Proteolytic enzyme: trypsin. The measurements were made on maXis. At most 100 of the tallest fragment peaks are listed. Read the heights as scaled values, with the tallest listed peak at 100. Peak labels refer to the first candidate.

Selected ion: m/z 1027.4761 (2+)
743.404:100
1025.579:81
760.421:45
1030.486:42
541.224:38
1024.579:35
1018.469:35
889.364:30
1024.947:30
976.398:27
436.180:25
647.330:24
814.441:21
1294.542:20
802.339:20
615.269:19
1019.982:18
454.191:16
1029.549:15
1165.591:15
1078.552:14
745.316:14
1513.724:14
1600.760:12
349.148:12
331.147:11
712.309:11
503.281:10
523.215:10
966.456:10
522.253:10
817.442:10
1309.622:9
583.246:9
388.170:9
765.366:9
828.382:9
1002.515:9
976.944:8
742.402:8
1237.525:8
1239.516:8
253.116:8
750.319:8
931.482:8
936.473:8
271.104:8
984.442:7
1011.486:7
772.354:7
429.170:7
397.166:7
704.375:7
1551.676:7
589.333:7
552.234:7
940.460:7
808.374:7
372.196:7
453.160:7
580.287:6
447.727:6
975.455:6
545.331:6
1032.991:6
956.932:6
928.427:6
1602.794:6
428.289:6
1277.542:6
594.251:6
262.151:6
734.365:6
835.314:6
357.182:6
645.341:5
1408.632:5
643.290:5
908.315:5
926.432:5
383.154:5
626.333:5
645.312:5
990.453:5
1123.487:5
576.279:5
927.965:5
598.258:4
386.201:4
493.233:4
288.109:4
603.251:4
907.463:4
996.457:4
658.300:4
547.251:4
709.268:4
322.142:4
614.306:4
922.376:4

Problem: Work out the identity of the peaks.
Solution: b8-NH3 = 743.404, b8 = 760.421, y6 = 541.224, parent-H2O(2+) = 1018.469, y10 = 889.364, y11 = 976.398, y5-H2O = 436.180, b7 = 647.330, y15 = 1294.542, y9 = 802.339, y5 = 454.191, b13 = 1165.591, b12 = 1078.552, y8 = 745.316, b17 = 1513.724, b18 = 1600.760, internal-GGFS = 349.148, b5 = 503.281, y6-H2O = 523.215, b22-NH3(2+) = 966.456, b9 = 817.442, b15 = 1309.622, b8-H2O = 742.402, y14 = 1237.525, y2 = 253.116, b11 = 931.482, y4 = 397.166, y18 = 1551.676, b4-H2O = 357.182, y12 = 1123.487, y3-H2O = 322.142

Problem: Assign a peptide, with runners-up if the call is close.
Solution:
* ISSSKGSLGGGFSSGGFSGGSFS [very high]

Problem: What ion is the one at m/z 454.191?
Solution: The peak at m/z 454.191 belongs to y5, i.e. the last 5 residues (GGSFS), charge 1+.

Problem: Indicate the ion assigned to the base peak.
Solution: For m/z 743.404, the assignment is b8-NH3: the first 8 residues (ISSSKGSL), charge 1+ after loss of ammonia.

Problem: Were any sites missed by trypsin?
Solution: The number of missed sites is 1: after K5.

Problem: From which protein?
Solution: Keratin, type I cytoskeletal 10 (KRT10, P13645, Homo sapiens), residues 36 to 58.